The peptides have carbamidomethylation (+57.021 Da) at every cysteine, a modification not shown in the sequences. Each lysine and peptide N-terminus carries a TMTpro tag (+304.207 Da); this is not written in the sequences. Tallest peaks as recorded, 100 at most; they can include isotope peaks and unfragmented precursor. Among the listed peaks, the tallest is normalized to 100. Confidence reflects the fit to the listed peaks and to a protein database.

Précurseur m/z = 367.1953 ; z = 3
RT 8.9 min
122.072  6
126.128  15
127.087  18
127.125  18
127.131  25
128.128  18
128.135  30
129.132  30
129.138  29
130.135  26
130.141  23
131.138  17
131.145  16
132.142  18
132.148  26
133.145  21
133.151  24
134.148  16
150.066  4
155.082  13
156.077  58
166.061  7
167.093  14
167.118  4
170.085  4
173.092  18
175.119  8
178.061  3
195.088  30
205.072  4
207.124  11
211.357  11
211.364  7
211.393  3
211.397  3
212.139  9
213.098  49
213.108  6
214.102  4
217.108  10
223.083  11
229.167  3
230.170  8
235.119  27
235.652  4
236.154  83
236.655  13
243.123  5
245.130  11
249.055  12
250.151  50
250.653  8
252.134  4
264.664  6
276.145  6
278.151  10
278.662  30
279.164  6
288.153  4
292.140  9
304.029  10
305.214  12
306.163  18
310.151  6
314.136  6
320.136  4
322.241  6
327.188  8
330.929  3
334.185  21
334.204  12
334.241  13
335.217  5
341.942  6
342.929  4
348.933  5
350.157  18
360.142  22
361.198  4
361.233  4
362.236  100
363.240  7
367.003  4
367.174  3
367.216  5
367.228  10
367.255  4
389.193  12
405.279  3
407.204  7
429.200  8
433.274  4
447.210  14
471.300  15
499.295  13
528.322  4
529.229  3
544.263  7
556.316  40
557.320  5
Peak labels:
y1 +H: 156.077
y2 +G: 213.098
y3 +H: 350.157
y4 +P: 447.210
y5 +P: 544.263
b1 +G: 362.236
b2 +H: 499.295
b2²⁺: 250.151
b3 +G: 556.316
b3²⁺: 278.662
b4²⁺ +P: 327.188
y2-H2O: 195.088
y4-H2O: 429.200
a1: 334.241
a2: 471.300
a3: 528.322
int(GP-CO): 127.087
int(GP): 155.082
int(PH-CO): 207.124
int(PH): 235.119
int(GPP): 252.134
int(HGP): 292.140
int(HGPP): 389.193
whole tag: 305.214
tag reporter: 126.128
tag reporter: 127.125
tag reporter: 127.131
tag reporter: 128.128
tag reporter: 128.135
tag reporter: 129.132
tag reporter: 129.138
tag reporter: 130.135
tag reporter: 130.141
tag reporter: 131.138
tag reporter: 131.145
tag reporter: 132.142
tag reporter: 132.148
tag reporter: 133.145
tag reporter: 133.151
tag reporter: 134.148
y2 isotope: 214.102
b2²⁺ isotope: 250.653
b3²⁺ isotope: 279.164
b1 isotope: 363.240
b3 isotope: 557.320
Suggested sequence: GHGPPHGH, 99%
Modifications: only the fixed ones
Chemical formula: C42[13C]7H71N15[15N]2O12
Error: -0.3 ppm
Matched intensity: 66%
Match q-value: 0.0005
Peptide ends: one end was not made by the enzyme
Residues the ladder does not order: none

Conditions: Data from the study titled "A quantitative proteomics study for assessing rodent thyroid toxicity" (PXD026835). The specimen is from Rattus norvegicus. Sample conditions: strain: Wistar (RjHan:WI), male; material: liver; fraction: 1. Digestion was done with trypsin. Spectra from Q Exactive HF, fragmentation method HCD.